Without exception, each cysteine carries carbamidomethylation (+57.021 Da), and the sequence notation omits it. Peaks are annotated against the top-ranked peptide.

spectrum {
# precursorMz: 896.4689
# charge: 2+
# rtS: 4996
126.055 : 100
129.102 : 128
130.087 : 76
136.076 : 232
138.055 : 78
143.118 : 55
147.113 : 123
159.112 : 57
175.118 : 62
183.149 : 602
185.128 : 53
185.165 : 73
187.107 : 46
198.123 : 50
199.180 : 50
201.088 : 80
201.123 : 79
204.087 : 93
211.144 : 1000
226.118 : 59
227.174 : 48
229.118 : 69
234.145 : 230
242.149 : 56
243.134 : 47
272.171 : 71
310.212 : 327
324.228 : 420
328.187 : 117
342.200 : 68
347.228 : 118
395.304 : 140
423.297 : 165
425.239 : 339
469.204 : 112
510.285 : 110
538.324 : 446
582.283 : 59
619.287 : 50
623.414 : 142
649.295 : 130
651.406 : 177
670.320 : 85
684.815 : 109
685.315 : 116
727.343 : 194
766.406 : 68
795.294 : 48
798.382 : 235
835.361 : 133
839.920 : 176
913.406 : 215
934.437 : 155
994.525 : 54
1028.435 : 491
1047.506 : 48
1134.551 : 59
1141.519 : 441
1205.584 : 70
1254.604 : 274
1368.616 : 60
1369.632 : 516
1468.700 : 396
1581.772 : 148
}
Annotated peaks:
147.113,y1 +K
234.145,y2 +S
347.228,y3 +L
670.320,y5 +CY
727.343,y6 +G
798.382,y7 +A
913.406,y8 +D
1028.435,y9 +D
1141.519,y10 +L
1254.604,y11 +L
1369.632,y12 +D
685.315,y12++
1468.700,y13 +V
1581.772,y14 +I
839.920,y15++ +P
211.144,b2 +LP
324.228,b3 +I
423.297,b4 +V
538.324,b5 +D
651.406,b6 +L
129.102,y1-H2O
130.087,y1-NH3
619.287,y11-NH3++
183.149,a2
395.304,a4
623.414,a6
199.180,int. LL-CO
201.123,int. LS
227.174,int. LL
229.118,int. DL
310.212,int. PIV
328.187,int. IVD
342.200,int. DLL
425.239,int. PIVD
136.076,immonium Y
Likeliest peptide: LPIVDLLDDAGCYLSK (prob. 90%)
Modifications: only the fixed ones | Precursor error: +6.0 ppm | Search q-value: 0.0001

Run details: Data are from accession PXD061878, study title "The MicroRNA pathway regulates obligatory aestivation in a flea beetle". The origin of the sample is Psylliodes chrysocephalus. The protein sample was treated with trypsin for digestion. Mass spectrometer: Q Exactive. Fragmentation method: HCD.